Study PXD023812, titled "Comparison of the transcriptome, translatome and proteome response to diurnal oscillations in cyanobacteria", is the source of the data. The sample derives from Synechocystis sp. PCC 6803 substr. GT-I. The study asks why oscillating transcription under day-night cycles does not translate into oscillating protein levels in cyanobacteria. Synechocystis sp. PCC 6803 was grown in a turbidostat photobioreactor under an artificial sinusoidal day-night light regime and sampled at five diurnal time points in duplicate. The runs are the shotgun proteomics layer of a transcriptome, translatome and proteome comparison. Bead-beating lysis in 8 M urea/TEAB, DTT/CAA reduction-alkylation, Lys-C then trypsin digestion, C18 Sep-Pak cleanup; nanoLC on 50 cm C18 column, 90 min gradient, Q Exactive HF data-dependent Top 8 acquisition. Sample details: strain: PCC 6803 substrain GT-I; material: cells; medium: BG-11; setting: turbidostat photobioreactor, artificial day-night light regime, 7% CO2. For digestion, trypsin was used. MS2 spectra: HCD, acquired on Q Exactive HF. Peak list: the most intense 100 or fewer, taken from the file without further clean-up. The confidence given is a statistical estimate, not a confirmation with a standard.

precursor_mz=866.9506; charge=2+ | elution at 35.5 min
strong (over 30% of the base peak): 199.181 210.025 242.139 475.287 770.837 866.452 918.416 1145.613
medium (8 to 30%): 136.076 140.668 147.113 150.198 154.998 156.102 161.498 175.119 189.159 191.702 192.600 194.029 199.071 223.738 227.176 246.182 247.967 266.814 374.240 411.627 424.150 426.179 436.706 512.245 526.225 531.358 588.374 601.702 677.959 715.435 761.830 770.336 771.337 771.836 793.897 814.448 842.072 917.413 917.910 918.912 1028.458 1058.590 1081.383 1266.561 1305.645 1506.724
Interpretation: LISNC(cam)SDQQVLTQVK, 99%
Modifications: carbamidomethylation on C5 | Formula: C72H125N21O26S | Precursor mass error: +2.4 ppm | Matched intensity: 25% | Protein match: CRISPR type III-associated protein domain-containing protein (sll7085, Q6ZEB3) | Organism: Synechocystis sp.
Peak identities:
| m/z | ion |
|---|---|
| 199.181 | a2 |
| 1145.613 | y10 |
| 475.287 | y4 |
| 1506.724 | y13 |
| 588.374 | y5 |
| 1305.645 | y11 |
| 147.113 | y1 |
| 227.176 | b2 |
| 374.240 | y3 |
| 246.182 | y2 |
| 1058.590 | y9 |
| 1028.458 | b9-H2O |